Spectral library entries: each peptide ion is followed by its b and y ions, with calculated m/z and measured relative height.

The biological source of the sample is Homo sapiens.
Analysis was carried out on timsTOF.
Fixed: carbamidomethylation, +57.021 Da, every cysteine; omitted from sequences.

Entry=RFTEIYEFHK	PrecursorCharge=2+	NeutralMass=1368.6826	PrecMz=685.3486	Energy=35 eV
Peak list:
284.17  86 <y2>
431.24  74 <y3>
534.27  94 <b4>
647.35  75 <b5>
723.35  39 <y5>
810.41  37 <b6>
939.46  45 <b7>
1086.53  44 <b8>
1223.58  100 <b9>

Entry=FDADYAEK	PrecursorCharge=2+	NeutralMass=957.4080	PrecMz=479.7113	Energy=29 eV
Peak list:
263.10  26 <b2>
276.16  10 <y2>
347.19  38 <y3>
449.17  8 <b4>
510.26  42 <y4>
612.23  12 <b5>
625.28  25 <y5>
683.27  35 <b6>
696.32  100 <y6>
811.35  91 <y7>
812.31  10 <b7>

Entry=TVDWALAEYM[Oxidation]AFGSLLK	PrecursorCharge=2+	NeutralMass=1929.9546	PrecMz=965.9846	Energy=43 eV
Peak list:
260.20  78 <y2>
316.15  26 <b3>
460.31  57 <y4>
502.23  100 <b4>
517.33  71 <y5>
573.27  76 <b5>
664.40  55 <y6>
686.35  78 <b6>
735.44  57 <y7>
757.39  72 <b7>
882.48  52 <y8>
886.43  41 <b8>
1045.54  57 <y9>
1049.49  24 <b9>
1174.58  26 <y10>
1245.62  96 <y11>
1267.57  36 <b11>
1358.70  66 <y12>
1429.74  36 <y13>

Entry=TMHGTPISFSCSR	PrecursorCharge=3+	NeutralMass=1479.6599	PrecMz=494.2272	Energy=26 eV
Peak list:
262.15  22 <y2>
313.14  100 <b6(2+)>
369.68  90 <b7(2+)>
372.16  88 <y6(2+)>
413.20  59 <b8(2+)>
509.21  62 <y4>
528.22  52 <b5>
625.28  34 <b6>
656.28  41 <y5>
738.36  49 <b7>
743.31  99 <y6>
825.39  32 <b8>
856.40  44 <y7>

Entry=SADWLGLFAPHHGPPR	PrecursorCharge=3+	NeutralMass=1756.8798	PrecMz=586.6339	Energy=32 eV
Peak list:
272.17  41 <y2>
274.10  65 <b3>
282.16  55 <y5(2+)>
350.69  41 <y6(2+)>
369.22  37 <y3>
399.21  80 <y7(2+)>
426.25  84 <y4>
434.73  42 <y8(2+)>
460.18  23 <b4>
508.26  35 <y9(2+)>
563.30  35 <y5>
564.81  29 <y10(2+)>
573.27  29 <b5>
593.32  100 <y11(2+)>
630.29  15 <b6>
649.86  35 <y12(2+)>
700.36  39 <y6>
742.90  36 <y13(2+)>
743.37  10 <b7>
792.39  12 <b15(2+)>
797.42  36 <y7>
800.41  39 <y14(2+)>
868.45  37 <y8>
961.48  16 <b9>
1015.52  24 <y9>
1058.53  12 <b10>
1185.63  27 <y11>

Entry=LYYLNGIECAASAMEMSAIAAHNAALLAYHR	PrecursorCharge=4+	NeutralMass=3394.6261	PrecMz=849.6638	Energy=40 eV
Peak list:
277.15  85 <b2>
440.22  92 <b3>
475.24  31 <y3>
546.28  66 <y4>
553.30  18 <b4>
583.31  37 <y10(2+)>
618.83  32 <y11(2+)>
654.35  26 <y12(2+)>
659.36  15 <y5>
667.34  18 <b5>
710.89  34 <y13(2+)>
724.37  60 <b6>
746.41  35 <y14(2+)>
772.45  100 <y6>
789.93  72 <y15(2+)>
837.45  34 <b7>
843.48  30 <y7>
855.45  55 <y16(2+)>
914.52  39 <y8>
919.97  63 <y17(2+)>
966.49  52 <b8>
985.49  60 <y18(2+)>
1021.01  25 <y19(2+)>
1028.56  17 <y9>
1064.52  40 <y20(2+)>
1100.04  23 <y21(2+)>
1126.52  32 <b9>
1135.56  40 <y22(2+)>
1165.62  32 <y10>
1197.56  22 <b10>
1215.58  22 <y23(2+)>
1236.66  20 <y11>
1241.56  19 <b23(2+)>
1268.60  29 <b11>
1280.10  12 <y24(2+)>
1307.70  30 <y12>
1355.63  52 <b12>
1420.78  12 <y13>
1426.67  20 <b13>
1557.71  22 <b14>
1578.85  16 <y15>

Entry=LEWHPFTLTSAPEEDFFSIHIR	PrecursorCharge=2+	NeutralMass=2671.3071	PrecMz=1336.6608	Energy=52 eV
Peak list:
538.35  100 <y4>
566.27  69 <b4>
810.39  66 <b6>
919.51  58 <y7>
1034.54  27 <y8>

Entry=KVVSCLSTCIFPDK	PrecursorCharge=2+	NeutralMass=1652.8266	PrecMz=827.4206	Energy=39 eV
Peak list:
228.17  38 <b2>
327.24  30 <b3>
359.19  100 <y3>
506.26  96 <y4>
574.30  39 <b5>
619.34  36 <y5>
687.39  94 <b6>
774.42  74 <b7>
779.38  48 <y6>
880.42  46 <y7>
967.46  23 <y8>
1035.50  21 <b9>
1080.54  30 <y9>
1148.58  59 <b10>
1240.57  36 <y10>
1295.65  28 <b11>
1327.60  38 <y11>
1426.67  78 <y12>
1525.74  29 <y13>

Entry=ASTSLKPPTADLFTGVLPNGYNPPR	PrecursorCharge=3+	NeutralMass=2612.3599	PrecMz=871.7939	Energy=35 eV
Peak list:
272.17  24 <y2>
369.22  13 <y3>
457.73  45 <y8(2+)>
460.24  7 <b5>
483.27  7 <y4>
514.27  21 <y9(2+)>
535.28  17 <b11(2+)>
563.80  20 <y10(2+)>
588.34  16 <b6>
591.82  28 <b12(2+)>
592.31  44 <y11(2+)>
642.84  12 <y12(2+)>
646.33  10 <y5>
665.36  15 <b13(2+)>
685.39  11 <b7>
703.35  28 <y6>
715.88  19 <b14(2+)>
716.37  20 <y13(2+)>
744.39  15 <b15(2+)>
793.92  40 <b16(2+)>
817.40  14 <y7>
850.47  44 <b17(2+)>
898.99  16 <b18(2+)>
914.45  100 <y8>
916.47  12 <y17(2+)>
954.53  15 <b10>
1027.53  22 <y9>
1066.06  20 <b21(2+)>
1069.55  11 <b11>
1123.08  21 <b22(2+)>
1126.60  17 <y10>
1171.60  29 <b23(2+)>
1182.64  14 <b12>
1183.62  10 <y11>
1284.67  10 <y12>
1329.70  14 <b13>
1430.75  8 <b14>
1431.74  6 <y13>
1487.77  11 <b15>
1586.84  12 <b16>
1699.93  9 <b17>

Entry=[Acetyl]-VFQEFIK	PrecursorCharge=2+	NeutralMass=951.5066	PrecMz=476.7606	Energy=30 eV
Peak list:
260.20  72 <y2>
289.15  54 <b2>
407.27  51 <y3>
417.21  37 <b3>
536.31  79 <y4>
546.26  77 <b4>
664.37  96 <y5>
693.32  23 <b5>
811.43  100 <y6>